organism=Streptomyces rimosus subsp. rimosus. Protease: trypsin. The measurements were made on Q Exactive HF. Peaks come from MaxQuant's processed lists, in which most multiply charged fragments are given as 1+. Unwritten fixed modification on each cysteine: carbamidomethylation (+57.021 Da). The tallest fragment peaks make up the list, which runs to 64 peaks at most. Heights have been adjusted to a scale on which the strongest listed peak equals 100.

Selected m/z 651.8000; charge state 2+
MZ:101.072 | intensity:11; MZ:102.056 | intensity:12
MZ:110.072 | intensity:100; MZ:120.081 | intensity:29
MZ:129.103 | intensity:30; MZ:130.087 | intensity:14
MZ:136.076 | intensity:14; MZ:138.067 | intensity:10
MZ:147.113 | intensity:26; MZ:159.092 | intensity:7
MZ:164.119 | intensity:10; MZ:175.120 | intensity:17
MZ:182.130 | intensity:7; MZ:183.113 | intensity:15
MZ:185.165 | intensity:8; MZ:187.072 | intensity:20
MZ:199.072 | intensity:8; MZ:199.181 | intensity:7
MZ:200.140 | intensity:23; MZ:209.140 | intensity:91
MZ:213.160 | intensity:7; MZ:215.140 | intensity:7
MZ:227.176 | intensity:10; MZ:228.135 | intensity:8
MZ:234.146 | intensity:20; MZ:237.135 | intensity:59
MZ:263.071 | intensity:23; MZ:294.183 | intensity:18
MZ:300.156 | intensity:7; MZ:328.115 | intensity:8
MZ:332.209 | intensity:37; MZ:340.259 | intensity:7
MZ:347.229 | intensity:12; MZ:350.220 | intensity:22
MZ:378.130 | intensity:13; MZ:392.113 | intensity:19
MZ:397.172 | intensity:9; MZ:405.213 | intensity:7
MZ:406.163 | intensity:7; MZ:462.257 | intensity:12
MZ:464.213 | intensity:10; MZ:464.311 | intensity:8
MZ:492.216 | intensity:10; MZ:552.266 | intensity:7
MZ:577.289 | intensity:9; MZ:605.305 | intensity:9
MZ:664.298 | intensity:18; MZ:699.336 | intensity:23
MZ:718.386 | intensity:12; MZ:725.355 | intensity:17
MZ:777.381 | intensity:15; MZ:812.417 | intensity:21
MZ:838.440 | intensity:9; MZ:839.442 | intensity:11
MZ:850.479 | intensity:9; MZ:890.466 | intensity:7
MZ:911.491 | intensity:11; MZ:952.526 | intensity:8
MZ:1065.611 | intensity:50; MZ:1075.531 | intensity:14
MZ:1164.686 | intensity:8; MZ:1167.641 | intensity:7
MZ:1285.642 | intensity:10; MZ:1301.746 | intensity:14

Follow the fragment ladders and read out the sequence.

The precursor is at m/z 651.8000, its charge is 2+, and its neutral mass is 1301.585 Da.

y series, reading in from the C-terminus, initial value water plus a proton (19.018):
y1 147.113: +128.095 = K
y2 294.183: +147.070 = F
y4 552.266: +258.083 = perhaps E + E
y5 699.336: +147.070 = F
y6 812.417: +113.081 = L/I
y7 911.491: +99.074 = V
Remainder from the last y ion to MH+: 391.10 = a stretch that the mass alone does not identify

The b-ion series, read from the N-terminus, with a start of 1.007 (one proton):
b2 263.071: +262.064 = a gap that may be D + M(+15.99), or M + M (this step gives no order)
b3 392.113: +129.042 = E

What the steps support is <gap 262.064>EVLF<gap 258.083>FK; they leave the rest open. Mass does not tell L from I, so L stands for either.

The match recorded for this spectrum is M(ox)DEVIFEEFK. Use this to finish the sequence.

- M(ox)D: calculated 262.062, observed 262.064
- EE: calculated 258.085, observed 258.083
Total: 1301.585 Da calculated, 1301.585 Da from the precursor.

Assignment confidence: almost certain
Assigned peaks:
imm. E 102.06
imm. F 120.08
y1-H2O 129.10
y1-NH3 130.09
y1 147.11
b2-CH4SO 199.07
b2 263.07
y2 294.18
b3-CH4SO 328.12
b3 392.11
y3-H2O 405.21
y4 552.27
y5 699.34
y6 812.42
y7 911.49